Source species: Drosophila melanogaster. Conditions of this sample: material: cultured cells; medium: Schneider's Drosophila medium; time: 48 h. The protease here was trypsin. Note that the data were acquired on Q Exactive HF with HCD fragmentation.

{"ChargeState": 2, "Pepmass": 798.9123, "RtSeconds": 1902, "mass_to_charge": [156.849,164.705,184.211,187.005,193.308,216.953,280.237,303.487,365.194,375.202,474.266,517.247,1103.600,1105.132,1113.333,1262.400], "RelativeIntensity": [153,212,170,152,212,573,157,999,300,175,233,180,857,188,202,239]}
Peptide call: INHEPQYQIVGGNK
Estimated confidence: fairly confident, 90%
Molecular formula: C70H109N21O22
Precursor mass error: +2.8 ppm
Intensity explained: 31%
Bond coverage: 4 of 13
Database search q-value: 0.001
Source protein: Protein I'm not dead yet (Indy, Q9VVT2)
Measured neutral mass: 1595.810 Da
Order not fixed by the main ion series: I1-H3, P5-I9, G11-K14
Explained peaks: 365.194 [b3], 375.202 [y4], 474.266 [y5], 1103.600 [y10]